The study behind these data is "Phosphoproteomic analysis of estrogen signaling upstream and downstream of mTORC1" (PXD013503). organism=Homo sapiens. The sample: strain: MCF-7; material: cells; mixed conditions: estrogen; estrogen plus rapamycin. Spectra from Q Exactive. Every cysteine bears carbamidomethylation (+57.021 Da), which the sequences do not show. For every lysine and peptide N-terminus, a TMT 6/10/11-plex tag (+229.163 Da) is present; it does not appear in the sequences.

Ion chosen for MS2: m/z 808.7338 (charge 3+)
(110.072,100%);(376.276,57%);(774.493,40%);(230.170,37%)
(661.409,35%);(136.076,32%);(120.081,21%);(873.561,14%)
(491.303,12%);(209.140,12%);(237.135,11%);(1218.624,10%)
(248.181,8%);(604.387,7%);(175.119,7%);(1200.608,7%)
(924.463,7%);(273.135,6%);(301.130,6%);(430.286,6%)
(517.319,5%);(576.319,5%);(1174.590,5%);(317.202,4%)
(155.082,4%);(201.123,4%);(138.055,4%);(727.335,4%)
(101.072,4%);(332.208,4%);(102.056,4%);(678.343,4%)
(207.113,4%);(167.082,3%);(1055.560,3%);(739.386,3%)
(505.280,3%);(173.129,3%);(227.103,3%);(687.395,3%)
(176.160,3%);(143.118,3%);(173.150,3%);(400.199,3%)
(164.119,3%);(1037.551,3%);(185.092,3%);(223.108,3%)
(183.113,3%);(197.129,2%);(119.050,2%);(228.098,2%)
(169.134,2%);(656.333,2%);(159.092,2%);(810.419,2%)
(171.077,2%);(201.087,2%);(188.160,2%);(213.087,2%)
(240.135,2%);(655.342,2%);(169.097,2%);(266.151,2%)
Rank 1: SLSTS[Phospho]GES[Phospho]LYHVLGLDK
Probability correct: 0.40
Other candidates: SLST[Phospho]SGES[Phospho]LYHVLGLDK (0.30); SLST[Phospho]S[Phospho]GESLYHVLGLDK (0.10); SLSTS[Phospho]GESLY[Phospho]HVLGLDK (0.05)
These differ only in where the modification sits.
Assignments, assuming the first:
imm. E: 102.056
imm. H: 110.072
imm. Y: 136.076
internal LS-CO: 173.129
internal LS-H2O: 183.113
internal LS: 201.123
internal HV-CO: 209.140
whole tag: 230.170
internal HV: 237.135
internal YH-CO: 273.135
internal YH: 301.130
b1: 317.202
y1: 376.276
internal YHV: 400.199
b2: 430.286
y2: 491.303
b3: 517.319
y3: 604.387
y4: 661.409
b5-H3PO4: 687.395
b11-H3PO4++: 727.335
y5: 774.493
y6: 873.561